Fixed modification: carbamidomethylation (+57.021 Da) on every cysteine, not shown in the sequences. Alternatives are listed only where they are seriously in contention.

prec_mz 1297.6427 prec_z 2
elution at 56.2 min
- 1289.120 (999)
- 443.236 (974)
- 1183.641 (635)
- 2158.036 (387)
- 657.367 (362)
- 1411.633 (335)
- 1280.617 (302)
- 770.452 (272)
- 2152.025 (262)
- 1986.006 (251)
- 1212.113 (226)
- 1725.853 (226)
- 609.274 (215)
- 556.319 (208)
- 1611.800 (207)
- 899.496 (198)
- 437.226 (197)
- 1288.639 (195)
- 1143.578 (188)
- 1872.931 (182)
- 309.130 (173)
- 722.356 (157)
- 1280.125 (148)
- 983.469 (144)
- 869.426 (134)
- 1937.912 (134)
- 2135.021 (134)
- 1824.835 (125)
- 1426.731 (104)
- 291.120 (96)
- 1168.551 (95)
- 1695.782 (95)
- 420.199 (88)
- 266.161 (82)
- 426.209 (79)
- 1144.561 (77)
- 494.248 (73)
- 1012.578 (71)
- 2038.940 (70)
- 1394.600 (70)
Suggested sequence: GNHKGDLFNGQQDGNIEITLPNGR - 99%
Modifications: none
Chemical formula: C109H172N36O38
Calculated monoisotopic mass: 2593.2633 Da
Precursor mass error: +2.9 ppm
Explained intensity: 94%
Backbone bonds with an ion: 16 of 23
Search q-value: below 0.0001
Protein match: Apolipophorins (100120378, A0A7M7G5E8)
Residues: 1527-1550
Protein's organism: Nasonia vitripennis
Measured neutral mass: 2593.271 Da
Order not fixed by the main ion series: G1-N2, G10-Q11, Q12-D13, G14-N15, P21-R24
Marked peaks:
- 1289.120 (999) [prec-NH3 2+]
- 443.236 (974) [y4]
- 1183.641 (635) [y11]
- 2158.036 (387) [y20]
- 657.367 (362) [y6]
- 1411.633 (335) [b13]
- 1280.617 (302) [unknown]
- 770.452 (272) [y7]
- 2152.025 (262) [b20]
- 1986.006 (251) [y18]
- 1212.113 (226) [y22 2+]
- 1725.853 (226) [y16]
- 609.274 (215) [b6]
- 556.319 (208) [y5]
- 1611.800 (207) [y15]
- 899.496 (198) [y8]
- 437.226 (197) [b4]
- 1288.639 (195) [prec-H2O 2+]
- 1143.578 (188) [y21 2+]
- 1872.931 (182) [y17]
- 309.130 (173) [b3]
- 722.356 (157) [b7]
- 1280.125 (148) [unknown]
- 983.469 (144) [b9]
- 869.426 (134) [b8]
- 1937.912 (134) [b18]
- 2135.021 (134) [b20-NH3]
- 1824.835 (125) [b17]
- 1426.731 (104) [y13]
- 291.120 (96) [b3-H2O]
- 1168.551 (95) [b11]
- 1695.782 (95) [b16]
- 420.199 (88) [b4-NH3]
- 266.161 (82) [internal HK]
- 426.209 (79) [y4-NH3]
- 1144.561 (77) [unknown]
- 494.248 (73) [b5]
- 1012.578 (71) [y9]
- 2038.940 (70) [b19]
- 1394.600 (70) [b13-NH3]

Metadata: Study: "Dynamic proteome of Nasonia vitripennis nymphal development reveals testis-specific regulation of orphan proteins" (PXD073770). The sample is from Nasonia vitripennis. Digestion protease: trypsin. MS instrument: Q Exactive HF.